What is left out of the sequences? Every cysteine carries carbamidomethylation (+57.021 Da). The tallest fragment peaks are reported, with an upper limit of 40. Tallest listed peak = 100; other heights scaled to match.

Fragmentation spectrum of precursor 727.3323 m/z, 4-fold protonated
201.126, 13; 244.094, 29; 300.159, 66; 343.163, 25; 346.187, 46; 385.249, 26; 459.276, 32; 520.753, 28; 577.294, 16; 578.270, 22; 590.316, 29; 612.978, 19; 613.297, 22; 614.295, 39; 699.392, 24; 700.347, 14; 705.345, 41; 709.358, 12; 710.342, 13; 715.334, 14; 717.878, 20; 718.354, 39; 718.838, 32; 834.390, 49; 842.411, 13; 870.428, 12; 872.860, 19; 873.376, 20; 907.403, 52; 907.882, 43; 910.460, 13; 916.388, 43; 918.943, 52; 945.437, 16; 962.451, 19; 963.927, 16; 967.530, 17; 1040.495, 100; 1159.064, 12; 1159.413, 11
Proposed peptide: LTDTSKDEENHEESESLQEDMLGNR
Certainty: fairly high
Modifications: none; Share of listed intensity explained: 32%; From protein: Cell division cycle and apoptosis regulator protein 1 (CCAR1, Q8IX12); Protein positions: 979-1003
Interpreted peaks:
346.187 y3
459.276 y4
590.316 y5
705.345 y6
834.390 y7
872.860 b15++
873.376 b23+++
907.882 b16-NH3++
916.388 b16++
962.451 y8
963.927 b17-H2O++

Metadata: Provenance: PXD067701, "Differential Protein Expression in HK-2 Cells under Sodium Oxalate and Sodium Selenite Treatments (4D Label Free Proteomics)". Sample: Homo sapiens. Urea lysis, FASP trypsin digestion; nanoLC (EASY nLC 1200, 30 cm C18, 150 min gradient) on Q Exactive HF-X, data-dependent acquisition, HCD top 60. Conditions of this sample: strain: HK-2; material: cells. Digestion of the proteins employed trypsin. Peptides were fragmented with HCD.